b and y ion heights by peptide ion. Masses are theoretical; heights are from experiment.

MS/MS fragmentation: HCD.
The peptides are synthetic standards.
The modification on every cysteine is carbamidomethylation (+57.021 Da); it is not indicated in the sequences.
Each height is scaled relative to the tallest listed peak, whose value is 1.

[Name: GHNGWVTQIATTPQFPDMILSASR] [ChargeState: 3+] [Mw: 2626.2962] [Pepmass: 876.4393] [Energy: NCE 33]
ProductMz, abundance, Ion
175.119, 0.09, y1
195.088, 0.08, b2
262.151, 0.04, y2
309.131, 0.03, b3
333.188, 0.04, y3
366.152, 0.04, b4
376.677, 0.01, b7++
420.220, 0.09, y4
440.707, 0.02, b8++
495.258, 0.07, y9++
533.304, 0.10, y5
552.231, 0.07, b5
646.388, 0.07, y6
651.300, 0.14, b6
681.348, 0.05, y12++
752.347, 0.05, b7
777.429, 0.19, y7
880.406, 0.22, b8
892.456, 0.10, y8
989.508, 1.00, y9
993.490, 0.09, b9
1064.527, 0.08, b10
1136.577, 0.26, y10
1165.575, 0.03, b11
1264.635, 0.06, y11
1266.623, 0.09, b12
1361.688, 0.59, y12
1363.675, 0.10, b13
1462.736, 0.05, y13
1563.784, 0.05, y14
1634.821, 0.02, y15

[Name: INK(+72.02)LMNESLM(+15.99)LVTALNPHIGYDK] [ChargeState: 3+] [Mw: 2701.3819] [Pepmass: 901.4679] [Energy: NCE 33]
ProductMz, abundance, Ion
147.113, 0.08, y1
228.134, 0.17, b2
262.140, 0.08, y2
366.687, 0.02, y6++
415.214, 0.03, y7++
425.203, 0.03, y3
428.250, 1.00, b3
458.234, 0.02, b7++
482.225, 0.35, y4
501.750, 0.03, b8++
528.777, 0.02, y9++
541.334, 0.15, b4
595.309, 0.21, y5
614.820, 0.03, y11++
631.810, 0.08, b10++
672.375, 0.09, b5
732.367, 0.19, y6
786.418, 0.03, b6
829.420, 0.76, y7
894.472, 0.02, y16++
915.460, 0.05, b7
943.463, 0.26, y8
1002.492, 0.07, b8
1016.014, 0.02, y18++
1056.547, 0.27, y9
1081.535, 0.05, y19++
1115.577, 0.05, b9
1127.584, 0.37, y10
1228.632, 0.95, y11
1262.612, 0.08, b10
1327.700, 0.35, y12
1440.785, 0.21, y13
1587.820, 0.07, y14
1700.904, 0.02, y15
1787.936, 0.03, y16

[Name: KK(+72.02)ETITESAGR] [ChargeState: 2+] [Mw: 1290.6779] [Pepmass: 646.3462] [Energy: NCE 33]
ProductMz, abundance, Ion
175.119, 0.07, y1
232.140, 0.05, y2
329.218, 0.18, b2
390.210, 0.13, y4
458.261, 0.09, b3
482.241, 0.03, y9++
519.252, 0.08, y5
582.299, 0.05, y10++
620.300, 0.36, y6
672.393, 0.05, b5
733.384, 0.20, y7
834.432, 0.49, y8
963.474, 1.00, y9
1163.590, 0.65, y10

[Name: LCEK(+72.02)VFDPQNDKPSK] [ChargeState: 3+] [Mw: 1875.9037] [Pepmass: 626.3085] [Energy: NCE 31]
ProductMz, abundance, Ion
147.113, 0.99, y1
230.150, 0.01, y4++
234.145, 0.05, y2
331.198, 0.57, y3
344.685, 0.03, y6++
351.678, 0.03, b5++
408.714, 0.06, y7++
457.241, 1.00, y8++
459.293, 0.10, y4
514.754, 0.15, y9++
531.252, 0.01, b8++
574.320, 0.13, y5
603.281, 0.01, b4
637.822, 0.16, y11++
688.362, 0.39, y6
737.880, 0.15, y12++
802.402, 0.13, y13++
816.421, 0.07, y7
913.474, 0.54, y8
1028.501, 0.18, y9
1061.497, 0.01, b8
1175.569, 0.08, y10
1274.638, 0.14, y11
1643.773, 0.01, b13

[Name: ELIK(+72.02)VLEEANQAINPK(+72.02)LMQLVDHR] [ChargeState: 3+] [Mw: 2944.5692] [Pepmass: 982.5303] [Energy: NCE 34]
ProductMz, abundance, Ion
175.119, 0.31, y1
243.134, 0.38, b2
312.178, 0.81, y2
356.218, 0.06, b3
427.205, 0.16, y3
526.273, 0.11, y4
556.334, 0.19, b4
639.357, 0.07, y5
654.858, 0.23, y10++
655.403, 0.11, b5
711.880, 0.09, y11++
767.416, 0.15, y6
768.422, 0.08, y12++
898.456, 0.31, y7
1011.540, 0.82, y8
1146.094, 0.16, y19++
1195.628, 0.12, y20++
1211.652, 0.08, b10
1211.656, 0.08, y9
1308.709, 1.00, y10
1422.752, 0.53, y11
1535.836, 0.20, y12
1606.873, 0.13, y13

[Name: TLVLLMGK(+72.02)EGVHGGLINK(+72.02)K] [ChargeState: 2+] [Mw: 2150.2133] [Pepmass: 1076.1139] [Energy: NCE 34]
ProductMz, abundance, Ion
147.113, 0.08, y1
215.139, 0.91, b2
314.207, 1.00, b3
347.229, 0.19, y2
427.292, 0.39, b4
461.272, 0.22, y3
540.376, 0.12, b5
574.356, 0.07, y4
671.416, 0.03, b6
740.910, 0.04, y13++
744.461, 0.09, y6
801.483, 0.31, y7
806.430, 0.08, y14++
862.972, 0.04, y15++
919.514, 0.04, y16++
938.542, 0.38, y8
1094.632, 0.22, y10
1223.674, 0.13, y11
1423.790, 0.10, y12
1464.788, 0.07, b14
1480.812, 0.35, y13
1577.872, 0.04, b15
1611.852, 0.25, y14
1724.936, 0.13, y15
1838.020, 0.05, y16

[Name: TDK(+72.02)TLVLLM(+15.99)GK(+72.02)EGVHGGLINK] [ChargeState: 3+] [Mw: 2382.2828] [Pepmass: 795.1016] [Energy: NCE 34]
ProductMz, abundance, Ion
147.113, 0.21, y1
217.082, 0.15, b2
244.166, 0.02, y4++
261.156, 0.65, y2
369.716, 0.08, y7++
374.240, 0.17, y3
417.198, 0.87, b3
447.761, 0.05, y9++
487.324, 0.06, y4
512.283, 0.12, y10++
518.246, 0.32, b4
544.345, 0.10, y5
601.367, 0.55, y6
612.341, 0.07, y11++
631.330, 0.16, b5
640.852, 0.24, y12++
714.369, 0.51, y13++
730.398, 0.14, b6
738.426, 0.62, y7
770.911, 0.49, y14++
827.453, 0.46, y15++
837.494, 0.10, y8
843.482, 0.04, b7
876.987, 0.23, y16++
894.516, 0.49, y9
920.480, 0.03, b16++
933.529, 0.20, y17++
984.053, 0.09, y18++
1005.532, 0.10, b18++
1023.558, 0.52, y10
1084.111, 0.03, y19++
1223.674, 0.16, y11
1280.696, 1.00, y12
1427.731, 0.33, y13
1540.815, 0.12, y14
1653.899, 0.09, y15

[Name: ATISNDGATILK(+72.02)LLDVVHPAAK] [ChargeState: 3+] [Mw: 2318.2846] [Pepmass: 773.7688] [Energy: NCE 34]
ProductMz, abundance, Ion
145.097, 0.24, y3++
147.113, 0.10, y1
173.092, 0.34, b2
218.150, 0.13, y2
286.176, 0.04, b3
289.187, 0.08, y3
373.208, 0.07, b4
386.240, 1.00, y4
523.299, 0.37, y5
531.819, 0.03, y10++
602.278, 0.03, b6
622.367, 0.19, y6
631.877, 0.06, y11++
659.299, 0.07, b7
688.419, 0.04, y12++
721.436, 0.28, y7
795.485, 0.05, y14++
831.384, 0.04, b9
836.462, 0.65, y8
859.514, 0.04, y16++
949.547, 0.73, y9
1017.565, 0.07, y19++
1057.552, 0.08, b11
1062.631, 0.73, y10
1262.747, 0.61, y11
1375.831, 0.51, y12
1488.915, 0.14, y13
1589.963, 0.10, y14

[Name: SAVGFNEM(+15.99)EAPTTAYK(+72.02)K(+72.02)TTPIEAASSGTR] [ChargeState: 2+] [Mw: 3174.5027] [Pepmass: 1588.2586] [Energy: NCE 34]
ProductMz, abundance, Ion
175.119, 0.08, y1
258.145, 0.06, b3
315.166, 0.07, b4
333.188, 0.06, y3
420.220, 0.15, y4
507.252, 0.24, y5
578.289, 0.19, y6
649.326, 0.32, y7
705.320, 0.08, b7
778.369, 0.20, y8
891.453, 0.06, y9
988.506, 1.00, y10
1052.435, 0.09, b10
1089.553, 0.30, y11
1190.601, 0.36, y12
1390.717, 0.31, y13
1590.833, 0.16, y14
1753.897, 0.17, y15
1824.934, 0.08, y16